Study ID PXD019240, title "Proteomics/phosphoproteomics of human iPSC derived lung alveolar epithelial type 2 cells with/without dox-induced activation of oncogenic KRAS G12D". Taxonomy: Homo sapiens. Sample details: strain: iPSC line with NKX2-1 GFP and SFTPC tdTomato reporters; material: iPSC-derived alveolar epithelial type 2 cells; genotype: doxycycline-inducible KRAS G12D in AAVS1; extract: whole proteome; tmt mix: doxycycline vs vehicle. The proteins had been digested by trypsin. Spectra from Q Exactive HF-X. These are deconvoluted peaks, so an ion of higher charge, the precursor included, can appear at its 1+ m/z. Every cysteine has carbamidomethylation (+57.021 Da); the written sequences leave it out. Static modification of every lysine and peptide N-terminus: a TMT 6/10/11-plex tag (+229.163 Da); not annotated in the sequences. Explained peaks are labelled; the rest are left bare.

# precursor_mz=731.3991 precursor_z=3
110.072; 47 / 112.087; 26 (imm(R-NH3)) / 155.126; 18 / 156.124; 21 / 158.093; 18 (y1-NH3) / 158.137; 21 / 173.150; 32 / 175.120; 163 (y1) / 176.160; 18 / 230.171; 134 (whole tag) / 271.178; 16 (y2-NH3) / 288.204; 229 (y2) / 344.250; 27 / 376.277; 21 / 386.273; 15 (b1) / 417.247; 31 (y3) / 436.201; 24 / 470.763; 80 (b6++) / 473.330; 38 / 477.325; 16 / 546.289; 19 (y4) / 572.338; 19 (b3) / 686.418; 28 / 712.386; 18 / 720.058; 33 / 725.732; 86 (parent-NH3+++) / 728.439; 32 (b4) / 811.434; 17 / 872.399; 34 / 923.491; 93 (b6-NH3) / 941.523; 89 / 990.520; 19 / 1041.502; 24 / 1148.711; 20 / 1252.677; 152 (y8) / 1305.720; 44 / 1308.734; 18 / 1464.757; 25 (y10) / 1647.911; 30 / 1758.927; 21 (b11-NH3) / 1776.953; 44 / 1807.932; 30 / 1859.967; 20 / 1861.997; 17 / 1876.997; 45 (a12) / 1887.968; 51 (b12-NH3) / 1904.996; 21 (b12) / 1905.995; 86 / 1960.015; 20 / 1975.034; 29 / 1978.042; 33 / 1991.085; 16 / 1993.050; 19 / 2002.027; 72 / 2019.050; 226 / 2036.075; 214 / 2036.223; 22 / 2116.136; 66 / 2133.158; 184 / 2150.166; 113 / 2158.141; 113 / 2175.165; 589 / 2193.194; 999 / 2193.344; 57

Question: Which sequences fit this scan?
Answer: RGERPDYKGEEELR, confident

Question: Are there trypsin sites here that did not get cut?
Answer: Missed cleavage count: 2; located after R1 and K8.

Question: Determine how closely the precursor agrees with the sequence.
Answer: From the calculated m/z, 731.3990, an error of +0.2 ppm follows.

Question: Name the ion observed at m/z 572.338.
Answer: m/z: 572.338 | Ion: b3 | Description: the first 3 residues (RGE), charge 1+

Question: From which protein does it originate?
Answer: Serine/arginine repetitive matrix protein 2 (SRRM2, Q9UQ35), residues 30 to 43.